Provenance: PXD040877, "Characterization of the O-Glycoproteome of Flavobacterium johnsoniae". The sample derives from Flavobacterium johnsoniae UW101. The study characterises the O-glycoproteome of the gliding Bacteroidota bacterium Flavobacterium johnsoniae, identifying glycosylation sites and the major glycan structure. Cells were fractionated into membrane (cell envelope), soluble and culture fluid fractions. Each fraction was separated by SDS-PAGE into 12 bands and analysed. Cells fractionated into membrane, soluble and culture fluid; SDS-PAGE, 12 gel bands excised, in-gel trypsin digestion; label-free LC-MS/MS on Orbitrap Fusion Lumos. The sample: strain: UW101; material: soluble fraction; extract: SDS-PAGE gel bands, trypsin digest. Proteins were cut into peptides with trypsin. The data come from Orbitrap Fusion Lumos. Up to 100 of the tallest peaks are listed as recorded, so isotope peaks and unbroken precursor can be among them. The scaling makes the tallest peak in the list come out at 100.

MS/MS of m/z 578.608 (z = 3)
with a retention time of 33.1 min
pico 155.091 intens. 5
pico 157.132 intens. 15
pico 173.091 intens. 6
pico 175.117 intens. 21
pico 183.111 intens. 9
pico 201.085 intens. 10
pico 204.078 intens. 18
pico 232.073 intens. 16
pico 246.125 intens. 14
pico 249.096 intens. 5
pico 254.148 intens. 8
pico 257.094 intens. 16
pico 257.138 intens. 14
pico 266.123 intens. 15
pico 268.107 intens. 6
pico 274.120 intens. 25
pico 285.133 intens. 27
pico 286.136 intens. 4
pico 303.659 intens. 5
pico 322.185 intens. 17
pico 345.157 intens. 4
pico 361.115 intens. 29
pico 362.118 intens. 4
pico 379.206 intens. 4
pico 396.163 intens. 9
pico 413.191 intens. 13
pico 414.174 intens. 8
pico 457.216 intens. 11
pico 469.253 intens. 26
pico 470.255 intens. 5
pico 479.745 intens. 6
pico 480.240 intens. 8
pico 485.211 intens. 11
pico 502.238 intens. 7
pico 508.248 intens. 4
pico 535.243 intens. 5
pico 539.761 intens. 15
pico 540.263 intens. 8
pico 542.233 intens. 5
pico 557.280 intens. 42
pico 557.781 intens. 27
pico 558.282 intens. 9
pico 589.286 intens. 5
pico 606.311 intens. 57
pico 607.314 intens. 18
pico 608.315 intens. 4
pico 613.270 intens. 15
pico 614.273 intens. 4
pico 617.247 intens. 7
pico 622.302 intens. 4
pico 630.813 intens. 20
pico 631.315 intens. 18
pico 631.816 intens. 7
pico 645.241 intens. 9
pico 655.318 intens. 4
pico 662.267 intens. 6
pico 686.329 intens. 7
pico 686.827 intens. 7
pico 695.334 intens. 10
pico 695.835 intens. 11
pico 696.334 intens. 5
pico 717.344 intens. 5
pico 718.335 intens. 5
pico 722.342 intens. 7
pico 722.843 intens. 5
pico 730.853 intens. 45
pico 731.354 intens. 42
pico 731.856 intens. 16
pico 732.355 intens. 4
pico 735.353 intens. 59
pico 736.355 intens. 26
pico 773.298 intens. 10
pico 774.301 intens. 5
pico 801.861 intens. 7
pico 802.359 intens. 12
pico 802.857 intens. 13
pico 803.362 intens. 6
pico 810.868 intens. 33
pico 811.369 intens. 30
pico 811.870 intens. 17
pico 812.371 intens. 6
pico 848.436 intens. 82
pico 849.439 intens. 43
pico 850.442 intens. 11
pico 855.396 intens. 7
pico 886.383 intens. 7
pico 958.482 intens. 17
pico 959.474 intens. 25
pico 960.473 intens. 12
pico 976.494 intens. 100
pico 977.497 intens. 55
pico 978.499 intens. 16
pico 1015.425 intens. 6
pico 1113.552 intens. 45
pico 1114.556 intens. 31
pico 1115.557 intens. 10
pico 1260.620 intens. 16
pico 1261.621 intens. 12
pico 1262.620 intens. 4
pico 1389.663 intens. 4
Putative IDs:
1) LC[+57.0215]AEFHQIEHFFR [99%]
Chemical formula: C80H112N22O20S
Theoretical neutral mass: 1732.8144 Da
Explained intensity: 88%
Backbone bonds with an ion: 12 of 12
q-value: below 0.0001
Observed mass: 1732.802 Da
Order taken from the database: none
Assigned peaks:
| m/z | ion |
|---|---|
| 173.091 | AE-CO internal |
| 175.117 | y1 |
| 201.085 | AE internal |
| 204.078 | C[+57.0215]A-CO internal |
| 232.073 | C[+57.0215]A internal |
| 246.125 | a2 |
| 257.138 | FH-CO internal |
| 266.123 | HQ internal |
| 274.120 | b2 |
| 285.133 | FH internal |
| 286.136 | FH internal isotope |
| 303.659 | y4^2+ |
| 322.185 | y2 |
| 345.157 | b3 |
| 361.115 | C[+57.0215]AE internal |
| 362.118 | C[+57.0215]AE internal isotope |
| 379.206 | HQI internal |
| 396.163 | EFH-H2O internal |
| 413.191 | FHQ internal |
| 414.174 | EFH internal |
| 469.253 | y3 |
| 470.255 | y3 isotope |
| 479.745 | y7-H2O^2+ |
| 480.240 | y7-NH3^2+ |
| 485.211 | AEFH internal |
| 508.248 | HQIE internal |
| 542.233 | EFHQ internal |
| 557.280 | y8^2+ |
| 557.781 | y8^2+ isotope |
| 558.282 | y8^2+ 2nd isotope |
| 589.286 | y4-NH3 |
| 606.311 | y4 |
| 607.314 | y4 isotope |
| 608.315 | y4 2nd isotope |
| 622.302 | y9-NH3^2+ |
| 630.813 | y9^2+ |
| 631.315 | y9^2+ isotope |
| 631.816 | y9^2+ 2nd isotope |
| 686.329 | y10-H2O^2+ |
| 686.827 | y10-NH3^2+ |
| 695.334 | y10^2+ |
| 695.835 | y10^2+ isotope |
| 696.334 | y10^2+ 2nd isotope |
| 717.344 | y5-H2O |
| 722.342 | y11-NH3^2+ |
| 722.843 | y11-NH3^2+ isotope |
| 730.853 | y11^2+ |
| 731.354 | y11^2+ isotope |
| 731.856 | y11^2+ 2nd isotope |
| 732.355 | y11^2+ 3rd isotope |
| 735.353 | y5 |
| 736.355 | y5 isotope |
| 801.861 | y12-H2O^2+ |
| 802.359 | y12-NH3^2+ |
| 802.857 | y12-NH3^2+ isotope |
| 803.362 | y12-NH3^2+ 2nd isotope |
| 810.868 | y12^2+ |
| 811.369 | y12^2+ isotope |
| 811.870 | y12^2+ 2nd isotope |
| 812.371 | y12^2+ 3rd isotope |
| 848.436 | y6 |
| 849.439 | y6 isotope |
| 850.442 | y6 2nd isotope |
| 886.383 | b7 |
| 958.482 | y7-H2O |
| 959.474 | y7-NH3 |
| 960.473 | y7-NH3 isotope |
| 976.494 | y7 |
| 977.497 | y7 isotope |
| 978.499 | y7 2nd isotope |
| 1113.552 | y8 |
| 1114.556 | y8 isotope |
| 1115.557 | y8 2nd isotope |
| 1260.620 | y9 |
| 1261.621 | y9 isotope |
| 1262.620 | y9 2nd isotope |
| 1389.663 | y10 |